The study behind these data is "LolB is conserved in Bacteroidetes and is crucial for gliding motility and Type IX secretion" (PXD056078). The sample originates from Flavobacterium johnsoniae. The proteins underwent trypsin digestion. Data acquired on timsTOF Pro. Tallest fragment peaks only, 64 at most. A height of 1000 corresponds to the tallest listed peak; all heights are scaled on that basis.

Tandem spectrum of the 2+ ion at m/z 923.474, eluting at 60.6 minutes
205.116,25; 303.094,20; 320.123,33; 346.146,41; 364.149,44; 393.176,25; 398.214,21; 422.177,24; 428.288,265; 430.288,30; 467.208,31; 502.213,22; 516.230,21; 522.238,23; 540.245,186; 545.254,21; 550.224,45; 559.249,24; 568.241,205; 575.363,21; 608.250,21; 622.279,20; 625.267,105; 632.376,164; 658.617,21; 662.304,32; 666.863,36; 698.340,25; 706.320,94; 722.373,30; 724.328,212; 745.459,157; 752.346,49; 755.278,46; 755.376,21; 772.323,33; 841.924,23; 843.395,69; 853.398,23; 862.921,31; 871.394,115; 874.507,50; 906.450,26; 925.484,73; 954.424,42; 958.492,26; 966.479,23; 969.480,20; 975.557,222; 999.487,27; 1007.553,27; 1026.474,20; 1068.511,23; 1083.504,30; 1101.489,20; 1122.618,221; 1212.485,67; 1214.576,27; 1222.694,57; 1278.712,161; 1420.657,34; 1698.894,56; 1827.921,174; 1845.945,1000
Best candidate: FTDGFGVFTELGFPIAK, 0.50; alternatively FTDGFGVFTEIGFPIAK, 0.50
Assignments under the best match: 320.12 internal DGF, 346.15 b_3-H2O, 364.15 b_3, 428.29 y_4, 540.25 a_5, 550.22 b_5-H2O, 568.24 b_5, 575.36 y_5, 625.27 b_6, 632.38 y_6, 706.32 b_7-H2O, 724.33 b_7, 745.46 y_7, 853.40 b_8-H2O, 871.39 b_8, 874.51 y_8, 954.42 b_9-H2O, 975.56 y_9, 1101.49 b_10, 1122.62 y_10, 1214.58 b_11, 1278.71 y_12, 1698.89 y_16, 1845.95 precursor